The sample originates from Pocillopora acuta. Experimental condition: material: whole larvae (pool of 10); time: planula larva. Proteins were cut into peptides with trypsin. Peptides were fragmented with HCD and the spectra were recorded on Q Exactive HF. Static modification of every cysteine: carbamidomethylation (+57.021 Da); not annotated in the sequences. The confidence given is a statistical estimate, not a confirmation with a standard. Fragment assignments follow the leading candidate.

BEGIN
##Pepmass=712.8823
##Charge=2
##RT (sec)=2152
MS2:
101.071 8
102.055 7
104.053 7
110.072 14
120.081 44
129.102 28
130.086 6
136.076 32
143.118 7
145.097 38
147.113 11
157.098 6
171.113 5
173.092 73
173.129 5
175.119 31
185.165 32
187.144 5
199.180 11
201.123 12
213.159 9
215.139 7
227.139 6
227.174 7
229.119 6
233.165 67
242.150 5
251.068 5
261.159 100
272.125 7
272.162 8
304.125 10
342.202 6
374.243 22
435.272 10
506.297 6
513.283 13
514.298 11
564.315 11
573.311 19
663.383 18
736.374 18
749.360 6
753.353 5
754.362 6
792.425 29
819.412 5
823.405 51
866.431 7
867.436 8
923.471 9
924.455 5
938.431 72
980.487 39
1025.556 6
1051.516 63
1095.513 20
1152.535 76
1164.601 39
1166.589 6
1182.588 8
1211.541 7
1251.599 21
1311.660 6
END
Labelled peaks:
261.16  b(2)
938.43  y(8)
233.17  a(2)
1051.52  y(9)
823.41  y(7)
120.08  imm F
1164.60  y(10)
136.08  imm Y
175.12  y(1)
374.24  b(3)
573.31  y(5)
736.37  y(6)
201.12  internal-LD-CO
199.18  internal-IL-CO
101.07  imm Q
227.17  internal-IL
342.20  internal-ILD
229.12  internal-LD
1311.66  y(11)
Peptide: IFILDSYGNVQR - 0.99
Modified residues: none
Theoretical neutral mass: 1423.7460 Da
Share of listed intensity explained: 49%
Bonds covered: 8 of 11
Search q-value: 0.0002
Observed mass: 1423.750 Da